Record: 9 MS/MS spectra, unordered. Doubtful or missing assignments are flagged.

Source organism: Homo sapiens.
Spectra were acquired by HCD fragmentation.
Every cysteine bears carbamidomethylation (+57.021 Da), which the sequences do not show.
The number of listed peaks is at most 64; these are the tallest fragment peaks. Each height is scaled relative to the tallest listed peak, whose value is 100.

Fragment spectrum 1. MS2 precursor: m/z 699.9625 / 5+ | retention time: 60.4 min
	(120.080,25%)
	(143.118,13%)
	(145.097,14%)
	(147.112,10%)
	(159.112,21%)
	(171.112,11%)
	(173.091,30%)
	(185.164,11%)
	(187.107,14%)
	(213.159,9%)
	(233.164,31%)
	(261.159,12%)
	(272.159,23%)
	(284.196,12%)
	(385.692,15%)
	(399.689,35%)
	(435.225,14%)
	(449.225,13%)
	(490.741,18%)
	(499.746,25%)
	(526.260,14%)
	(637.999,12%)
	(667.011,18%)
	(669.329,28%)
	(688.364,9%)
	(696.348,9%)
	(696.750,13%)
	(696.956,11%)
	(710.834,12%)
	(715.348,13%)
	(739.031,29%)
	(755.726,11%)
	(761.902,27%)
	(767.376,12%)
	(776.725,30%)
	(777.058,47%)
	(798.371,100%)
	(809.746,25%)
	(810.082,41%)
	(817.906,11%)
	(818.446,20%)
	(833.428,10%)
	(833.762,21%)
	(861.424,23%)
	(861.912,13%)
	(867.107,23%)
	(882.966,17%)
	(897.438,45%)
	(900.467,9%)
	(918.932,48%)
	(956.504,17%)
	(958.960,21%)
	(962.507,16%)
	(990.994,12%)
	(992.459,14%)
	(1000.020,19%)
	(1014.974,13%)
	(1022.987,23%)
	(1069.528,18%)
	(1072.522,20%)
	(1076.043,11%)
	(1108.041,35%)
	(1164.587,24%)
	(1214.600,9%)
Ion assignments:
ion	m/z
b7	798.371
b8	897.438
b7++	399.689
b6	669.329
b9++	499.746
int. VTA	272.159
a2	159.112
b9-H2O++	490.741
b10	1069.528
b2	187.107
b10-H2O++	526.260
b8++	449.225
int. AVL	284.196
Peptide candidates: {"SVRPNDEVTAVLAVQTELKECM(+15.99)VVKTYLISS": 0.60}

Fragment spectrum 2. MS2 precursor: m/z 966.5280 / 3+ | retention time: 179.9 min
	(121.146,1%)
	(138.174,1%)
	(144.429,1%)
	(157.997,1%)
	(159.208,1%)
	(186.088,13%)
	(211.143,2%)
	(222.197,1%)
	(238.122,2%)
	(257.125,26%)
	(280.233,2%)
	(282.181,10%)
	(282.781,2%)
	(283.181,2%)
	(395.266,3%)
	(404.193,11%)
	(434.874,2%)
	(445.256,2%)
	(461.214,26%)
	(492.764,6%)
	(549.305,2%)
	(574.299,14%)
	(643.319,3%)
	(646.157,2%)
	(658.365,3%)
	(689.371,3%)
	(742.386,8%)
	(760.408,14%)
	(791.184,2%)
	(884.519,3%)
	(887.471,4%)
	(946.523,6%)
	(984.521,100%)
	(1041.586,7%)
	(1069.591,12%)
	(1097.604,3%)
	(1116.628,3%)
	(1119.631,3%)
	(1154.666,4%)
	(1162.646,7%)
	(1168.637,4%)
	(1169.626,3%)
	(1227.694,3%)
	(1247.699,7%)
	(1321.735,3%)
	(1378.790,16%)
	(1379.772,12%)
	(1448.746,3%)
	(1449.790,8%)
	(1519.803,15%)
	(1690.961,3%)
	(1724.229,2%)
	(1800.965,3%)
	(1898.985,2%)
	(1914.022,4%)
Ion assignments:
ion	m/z
y12	984.521
b5	461.214
b3	257.125
y16	1378.790
b16	1519.803
b6	574.299
b8	760.408
b2	186.088
y24++	1069.591
b4	404.193
int. LAP	282.181
b8-H2O	742.386
y26++	1162.646
y28++	1247.699
y12++	492.764
y11	887.471
y14	1168.637
y13	1097.604
b19	1800.965
y20	1690.961
y8	658.365
b7-H2O	643.319
int. LAPL	395.266
b15	1448.746
int. PL	211.143
y5	445.256
y13++	549.305
Peptide candidates: {"(+43.01)-AAAFGLSVPNVHGALAPLAIPSAAAAAAAAGR": 0.90}
Molecular formula: C129H209N39O37
Error: -1.7 ppm
Intensity explained: 79%

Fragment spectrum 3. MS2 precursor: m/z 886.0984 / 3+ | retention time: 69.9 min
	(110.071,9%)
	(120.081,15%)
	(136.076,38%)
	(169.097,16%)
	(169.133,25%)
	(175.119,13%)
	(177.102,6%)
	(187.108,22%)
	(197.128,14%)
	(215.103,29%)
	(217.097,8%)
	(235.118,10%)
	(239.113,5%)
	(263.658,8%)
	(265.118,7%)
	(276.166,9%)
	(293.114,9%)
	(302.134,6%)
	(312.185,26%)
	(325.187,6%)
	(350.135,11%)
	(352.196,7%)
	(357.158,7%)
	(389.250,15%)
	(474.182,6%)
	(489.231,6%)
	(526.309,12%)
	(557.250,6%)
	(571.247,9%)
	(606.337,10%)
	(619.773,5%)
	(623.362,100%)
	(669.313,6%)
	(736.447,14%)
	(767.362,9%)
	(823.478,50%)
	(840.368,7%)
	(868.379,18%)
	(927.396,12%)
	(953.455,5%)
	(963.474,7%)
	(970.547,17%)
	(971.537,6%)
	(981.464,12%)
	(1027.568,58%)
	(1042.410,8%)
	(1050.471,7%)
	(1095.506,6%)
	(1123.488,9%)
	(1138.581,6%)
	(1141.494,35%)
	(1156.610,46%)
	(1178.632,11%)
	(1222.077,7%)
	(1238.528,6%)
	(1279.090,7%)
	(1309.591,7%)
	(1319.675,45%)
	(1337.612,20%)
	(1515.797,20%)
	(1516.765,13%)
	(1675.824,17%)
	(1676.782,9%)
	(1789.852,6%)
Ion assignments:
ion	m/z
y5	623.362
y9	1027.568
y7	823.478
y10	1156.610
y11	1319.675
Imm-Y	136.076
b11	1141.494
b2	215.103
y5++	312.185
int. PV-CO	169.133
a2	187.108
b13	1337.612
y13	1515.797
b9	868.379
y14	1675.824
y8	970.547
y3	389.250
Imm-F	120.081
y6	736.447
int. PV	197.128
y1	175.119
y4	526.309
b10	981.464
int. YEG	350.135
y5-NH3	606.337
int. PH	235.118
int. YE	293.114
Imm-H	110.071
y2	276.166
b11-H2O	1123.488
b11++	571.247
y4++	263.658
int. CPV	357.158
int. THI	352.196
int. YE-CO	265.118
b3	302.134
int. PVYE	489.231
b13++	669.313
b5	474.182
int. TH	239.113
b12++	619.773
Peptide candidates: {"VDSGDGVTHICPVYEGFSLPHLTR": 0.99}
Molecular formula: C117H178N32O37S
Error: -0.7 ppm
Intensity explained: 82%

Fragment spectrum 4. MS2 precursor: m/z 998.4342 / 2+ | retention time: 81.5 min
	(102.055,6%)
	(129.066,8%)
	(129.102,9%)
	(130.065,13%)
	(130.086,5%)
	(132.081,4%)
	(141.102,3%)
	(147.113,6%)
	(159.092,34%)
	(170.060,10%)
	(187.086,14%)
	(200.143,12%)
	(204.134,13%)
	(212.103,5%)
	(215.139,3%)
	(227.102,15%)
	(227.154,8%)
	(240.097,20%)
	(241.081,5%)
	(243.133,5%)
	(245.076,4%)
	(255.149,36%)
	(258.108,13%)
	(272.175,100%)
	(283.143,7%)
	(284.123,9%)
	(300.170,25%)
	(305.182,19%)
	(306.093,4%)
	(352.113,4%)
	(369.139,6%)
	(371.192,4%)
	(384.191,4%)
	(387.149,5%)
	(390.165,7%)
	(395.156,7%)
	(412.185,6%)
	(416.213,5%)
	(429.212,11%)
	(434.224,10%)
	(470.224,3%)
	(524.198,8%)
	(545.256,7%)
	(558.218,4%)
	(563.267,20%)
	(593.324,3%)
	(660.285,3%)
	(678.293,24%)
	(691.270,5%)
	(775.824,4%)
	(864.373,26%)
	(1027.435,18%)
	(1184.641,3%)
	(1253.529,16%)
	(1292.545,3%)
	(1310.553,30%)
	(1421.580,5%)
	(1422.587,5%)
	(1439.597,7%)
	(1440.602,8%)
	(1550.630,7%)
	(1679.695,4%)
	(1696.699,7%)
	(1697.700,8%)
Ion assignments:
ion	m/z
a2	272.175
Imm-W	159.092
y11	1310.553
y7	864.373
b2	300.170
y6	678.293
int. EQ-H2O	240.097
y5	563.267
y3	305.182
y8	1027.435
y10	1253.529
int. PE	227.102
y2	204.134
int. EQ	258.108
b3	429.212
y4	434.224
y1-H2O	129.102
int. EGP	284.123
y14 isotope	1697.700
y12 isotope	1440.602
y13-NH3	1550.630
y12	1439.597
y5-H2O	545.256
y14	1696.699
int. PEY	390.165
int. EQE-H2O	369.139
int. QEGP	412.185
y1	147.113
Imm-E	102.055
y12-H2O isotope	1422.587
int. IE	243.133
y4-H2O	416.213
y1-NH3	130.086
int. EQE	387.149
y12-H2O	1421.580
int. PEYWD	691.270
int. IEQ	371.192
int. DE	245.076
y13-NH3++	775.824
y6-H2O	660.285
y11-H2O	1292.545
int. IE-CO	215.139
Peptide candidates: {"WIEQEGPEYWDEETGK": 0.99}
Molecular formula: C90H122N20O32
Error: +0.2 ppm
Intensity explained: 76%

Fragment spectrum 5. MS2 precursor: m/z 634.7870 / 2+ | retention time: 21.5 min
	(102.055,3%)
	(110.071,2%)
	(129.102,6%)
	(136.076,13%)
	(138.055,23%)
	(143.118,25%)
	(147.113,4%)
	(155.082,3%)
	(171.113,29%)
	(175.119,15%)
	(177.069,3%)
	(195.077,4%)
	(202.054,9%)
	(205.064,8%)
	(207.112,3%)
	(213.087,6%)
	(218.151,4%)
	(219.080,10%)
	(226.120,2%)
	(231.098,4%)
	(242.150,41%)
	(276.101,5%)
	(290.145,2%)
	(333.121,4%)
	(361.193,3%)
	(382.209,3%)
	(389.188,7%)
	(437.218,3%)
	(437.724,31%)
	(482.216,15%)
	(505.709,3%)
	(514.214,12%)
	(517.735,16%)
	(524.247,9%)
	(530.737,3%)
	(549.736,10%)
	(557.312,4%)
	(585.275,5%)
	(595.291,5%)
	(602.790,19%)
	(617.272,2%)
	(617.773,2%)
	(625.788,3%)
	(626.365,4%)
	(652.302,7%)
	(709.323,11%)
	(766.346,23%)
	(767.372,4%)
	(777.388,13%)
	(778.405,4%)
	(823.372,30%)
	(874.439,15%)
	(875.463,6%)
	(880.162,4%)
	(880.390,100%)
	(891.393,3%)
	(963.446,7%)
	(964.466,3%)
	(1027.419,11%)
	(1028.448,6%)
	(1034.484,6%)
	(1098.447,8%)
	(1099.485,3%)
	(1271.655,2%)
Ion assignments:
ion	m/z
y10	880.390
b3	242.150
y9	823.372
b2	171.113
a2	143.118
y8	766.346
precursor-CH4SO++	602.790
y12-CH4SO++	517.735
y1	175.119
y11-CH4SO++	482.216
y11++	514.214
y7	709.323
y11	1027.419
int. AM(+15.99)	219.080
y12++	549.736
y4	524.247
int. M(+15.99)G	205.064
y12	1098.447
b4	389.188
y6	652.302
y5	595.291
int. AM(+15.99)G	276.101
int. AM(+15.99)GG	333.121
a4	361.193
int. M(+15.99)G-CO	177.069
y3	437.218
b5-CH4SO	382.209
y11-NH3++	505.709
precursor-H2O++	625.788
y2	290.145
b8	617.272
Peptide candidates: {"GLAM(+15.99)GGGGGASFDR": 0.99}
Molecular formula: C51H81N17O19S
Error: -1.6 ppm
Intensity explained: 68%

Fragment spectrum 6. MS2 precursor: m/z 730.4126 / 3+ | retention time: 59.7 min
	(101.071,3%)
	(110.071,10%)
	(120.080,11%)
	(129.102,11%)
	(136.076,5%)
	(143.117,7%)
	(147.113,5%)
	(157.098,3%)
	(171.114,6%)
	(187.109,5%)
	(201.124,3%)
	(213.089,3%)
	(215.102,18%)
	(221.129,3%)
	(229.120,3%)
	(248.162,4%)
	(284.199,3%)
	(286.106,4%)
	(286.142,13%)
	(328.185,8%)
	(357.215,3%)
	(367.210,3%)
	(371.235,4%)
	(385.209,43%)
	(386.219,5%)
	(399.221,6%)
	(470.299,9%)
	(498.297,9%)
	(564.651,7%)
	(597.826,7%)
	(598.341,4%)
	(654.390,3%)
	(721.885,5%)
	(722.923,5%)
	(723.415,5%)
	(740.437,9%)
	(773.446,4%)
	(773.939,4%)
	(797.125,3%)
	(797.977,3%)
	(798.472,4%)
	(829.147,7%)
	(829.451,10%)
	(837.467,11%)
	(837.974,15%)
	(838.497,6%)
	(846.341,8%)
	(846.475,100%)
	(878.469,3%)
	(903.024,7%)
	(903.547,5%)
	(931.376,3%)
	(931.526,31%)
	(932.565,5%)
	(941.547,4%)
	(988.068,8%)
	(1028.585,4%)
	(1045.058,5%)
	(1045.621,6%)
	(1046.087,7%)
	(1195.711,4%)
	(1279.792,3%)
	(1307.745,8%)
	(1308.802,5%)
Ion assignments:
ion	m/z
b16++	846.475
b4	385.209
y17++	931.526
b2	215.102
y15-NH3++	837.974
int. DIG	286.142
b16-H2O++	837.467
y1-H2O	129.102
Imm-H	110.071
y13++	740.437
a5	470.299
b5	498.297
y18++	988.068
b3	328.185
int. IG-CO	143.117
b17++	903.024
int. IG	171.114
y1	147.113
a2	187.109
int. ATGR	386.219
y2	248.162
b15-NH3++	773.939
b15-H2O++	773.446
y3-H2O	367.210
int. PD	213.089
Imm-Q	101.071
y11++	654.390
int. DI-CO	201.124
int. IGI	284.199
int. DI	229.120
a4	357.215
Peptide candidates: {"VDIGIPDATGRLEILQIHTK": 0.99}
Molecular formula: C97H165N27O30
Error: -2.6 ppm
Intensity explained: 68%

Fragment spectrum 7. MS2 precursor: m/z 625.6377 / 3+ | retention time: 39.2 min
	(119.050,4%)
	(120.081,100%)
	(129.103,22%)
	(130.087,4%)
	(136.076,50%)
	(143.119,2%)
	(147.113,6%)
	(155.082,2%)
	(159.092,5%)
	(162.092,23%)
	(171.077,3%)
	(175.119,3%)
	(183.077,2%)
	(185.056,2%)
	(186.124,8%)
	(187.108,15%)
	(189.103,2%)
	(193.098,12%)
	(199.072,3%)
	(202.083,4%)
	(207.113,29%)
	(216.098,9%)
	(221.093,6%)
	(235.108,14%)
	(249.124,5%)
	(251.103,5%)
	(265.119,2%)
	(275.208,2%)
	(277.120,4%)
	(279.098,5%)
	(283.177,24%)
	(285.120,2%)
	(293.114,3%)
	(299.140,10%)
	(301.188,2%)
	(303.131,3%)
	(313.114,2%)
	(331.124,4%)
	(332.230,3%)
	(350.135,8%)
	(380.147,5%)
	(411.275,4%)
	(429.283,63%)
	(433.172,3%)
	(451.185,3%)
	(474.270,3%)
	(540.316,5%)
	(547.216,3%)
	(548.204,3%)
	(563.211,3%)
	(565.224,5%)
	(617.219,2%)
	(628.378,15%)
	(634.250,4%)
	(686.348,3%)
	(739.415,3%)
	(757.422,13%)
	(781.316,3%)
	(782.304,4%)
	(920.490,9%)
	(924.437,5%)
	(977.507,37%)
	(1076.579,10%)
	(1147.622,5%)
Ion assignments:
ion	m/z
Imm-F	120.081
Imm-Y	136.076
y9	977.507
a2	207.113
y2	187.108
b2	235.108
y7	757.422
int. GY-CO	193.098
y10	1076.579
int. NT	216.098
y8	920.490
int. DYA	350.135
int. GY	221.093
int. DY	279.098
y11	1147.622
int. DY-CO	251.103
b5	565.224
int. NTD	331.124
b7-NH3	782.304
int. SN	202.083
b5-NH3	548.204
b5-H2O	547.216
b4-NH3	433.172
b7-H2O	781.316
int. NTD-H2O	313.114
Peptide candidates: {"FSNTDYAVGYMLRLGAP": 0.90}
Molecular formula: C85H127N21O25S
Error: -6.4 ppm
Intensity explained: 57%

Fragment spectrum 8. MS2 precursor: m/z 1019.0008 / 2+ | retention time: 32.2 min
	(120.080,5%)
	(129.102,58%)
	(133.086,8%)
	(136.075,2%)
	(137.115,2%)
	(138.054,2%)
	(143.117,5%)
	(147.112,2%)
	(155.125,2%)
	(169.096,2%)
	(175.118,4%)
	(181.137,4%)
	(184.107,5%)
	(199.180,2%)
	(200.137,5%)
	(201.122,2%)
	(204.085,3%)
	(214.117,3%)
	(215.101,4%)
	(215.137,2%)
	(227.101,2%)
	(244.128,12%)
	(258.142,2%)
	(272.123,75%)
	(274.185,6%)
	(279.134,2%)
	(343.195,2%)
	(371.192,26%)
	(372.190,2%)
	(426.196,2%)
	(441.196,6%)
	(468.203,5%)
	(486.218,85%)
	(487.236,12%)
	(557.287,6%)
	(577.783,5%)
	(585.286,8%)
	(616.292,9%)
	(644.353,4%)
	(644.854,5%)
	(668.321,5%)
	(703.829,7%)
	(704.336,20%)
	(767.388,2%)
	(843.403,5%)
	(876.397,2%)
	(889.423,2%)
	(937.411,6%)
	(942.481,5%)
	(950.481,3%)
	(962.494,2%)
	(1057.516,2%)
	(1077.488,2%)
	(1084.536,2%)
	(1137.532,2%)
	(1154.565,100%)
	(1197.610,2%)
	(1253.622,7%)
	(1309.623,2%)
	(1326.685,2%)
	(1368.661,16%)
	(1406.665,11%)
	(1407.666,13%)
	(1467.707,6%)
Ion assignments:
ion	m/z
y11	1154.565
y1-H2O	129.102
y13	1368.661
y6	616.292
y12	1253.622
y14	1467.707
y8	843.403
y9	942.481
y11++	577.783
int. PDVNIE	668.321
y2-H2O	200.137
a3	214.117
y11-NH3	1137.532
int. PNVD	426.196
y17-H2O++	889.423
y1	147.112
y2-NH3	201.122
b11-H2O	1077.488
y10	1057.516
Peptide candidates: {"SGPNVDVDVPDVNIEGPDAK": 0.90}
Molecular formula: C86H137N23O34
Error: +8.4 ppm
Intensity explained: 38%

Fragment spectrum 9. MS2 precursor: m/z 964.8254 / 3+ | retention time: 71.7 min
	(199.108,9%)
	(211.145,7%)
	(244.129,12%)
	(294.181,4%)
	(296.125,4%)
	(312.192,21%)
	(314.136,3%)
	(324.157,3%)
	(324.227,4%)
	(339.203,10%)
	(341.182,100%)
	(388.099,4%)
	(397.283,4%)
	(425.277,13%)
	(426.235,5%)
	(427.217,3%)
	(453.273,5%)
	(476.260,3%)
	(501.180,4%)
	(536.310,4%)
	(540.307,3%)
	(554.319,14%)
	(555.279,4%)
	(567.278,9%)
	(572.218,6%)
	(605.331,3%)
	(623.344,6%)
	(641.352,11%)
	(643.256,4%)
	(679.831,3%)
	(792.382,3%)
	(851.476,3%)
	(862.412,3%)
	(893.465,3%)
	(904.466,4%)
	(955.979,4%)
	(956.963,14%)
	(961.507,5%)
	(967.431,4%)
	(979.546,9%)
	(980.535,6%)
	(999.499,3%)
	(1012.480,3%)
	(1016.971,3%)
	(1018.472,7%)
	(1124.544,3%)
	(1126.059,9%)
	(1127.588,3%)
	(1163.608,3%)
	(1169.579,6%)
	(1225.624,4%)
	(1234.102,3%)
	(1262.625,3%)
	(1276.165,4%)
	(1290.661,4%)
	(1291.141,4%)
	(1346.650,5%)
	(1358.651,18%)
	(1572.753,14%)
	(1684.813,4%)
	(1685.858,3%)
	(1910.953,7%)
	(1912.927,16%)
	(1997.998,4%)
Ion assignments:
ion	m/z
y4	341.182
b3	312.192
y13	1358.651
y18	1912.927
y18++	956.963
b5	554.319
b4	425.277
y3	244.129
b6	641.352
int. PLQ	339.203
b9	979.546
y21++	1126.059
b2	199.108
y6	567.278
int. PI	211.145
b6-H2O	623.344
y22++	1169.579
int. SPLQ	426.235
int. PILE	453.273
b3-H2O	294.181
int. PIL	324.227
a4	397.283
int. PSELQ	555.279
b5-H2O	536.310
int. ESP-H2O	296.125
y19-NH3++	1012.480
y23++	1234.102
y9	862.412
int. LQPH	476.260
y11	1124.544
int. LESP	427.217
y13++	679.831
int. PILES	540.307
int. ESP	314.136
int. PEP	324.157
Peptide candidates: {"TPILESPLQPSELQPHYVASHPEPPAG isolated at M+1": 0.90}
Molecular formula: C131H199N33O41
Intensity explained: 73%